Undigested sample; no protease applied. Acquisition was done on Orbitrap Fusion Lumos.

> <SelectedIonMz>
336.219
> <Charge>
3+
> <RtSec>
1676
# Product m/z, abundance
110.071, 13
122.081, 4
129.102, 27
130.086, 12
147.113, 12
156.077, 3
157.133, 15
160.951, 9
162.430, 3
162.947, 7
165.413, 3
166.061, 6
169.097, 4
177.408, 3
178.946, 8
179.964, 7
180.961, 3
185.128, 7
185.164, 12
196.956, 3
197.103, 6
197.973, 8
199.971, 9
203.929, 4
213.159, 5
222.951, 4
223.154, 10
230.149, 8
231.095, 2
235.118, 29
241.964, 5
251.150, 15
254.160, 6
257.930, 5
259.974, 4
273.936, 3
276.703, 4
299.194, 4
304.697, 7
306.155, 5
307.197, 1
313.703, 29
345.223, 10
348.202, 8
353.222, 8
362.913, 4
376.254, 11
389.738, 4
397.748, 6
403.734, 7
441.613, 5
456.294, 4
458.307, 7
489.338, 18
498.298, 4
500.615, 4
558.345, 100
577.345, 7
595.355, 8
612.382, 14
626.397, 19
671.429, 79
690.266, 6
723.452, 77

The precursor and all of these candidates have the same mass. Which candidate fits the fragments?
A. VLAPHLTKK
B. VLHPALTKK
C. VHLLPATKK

A, i.e. VLAPHLTKK. b and y ions matched: 8 for A, 5 for B and 2 for C.

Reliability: 99%
Fragment assignments:
* 110.07 = imm H
* 129.10 = y1-H2O
* 130.09 = y1-NH3
* 147.11 = y1
* 185.16 = a2
* 213.16 = b2
* 304.70 = y5-H2O²⁺
* 306.16 = int. APH
* 307.20 = b6-H2O²⁺
* 313.70 = y5²⁺
* 348.20 = int. PHL
* 353.22 = y6-H2O²⁺
* 376.25 = y3
* 397.75 = y7²⁺
* 489.34 = y4
* 577.35 = int. PHLTK
* 626.40 = y5
* 723.45 = y6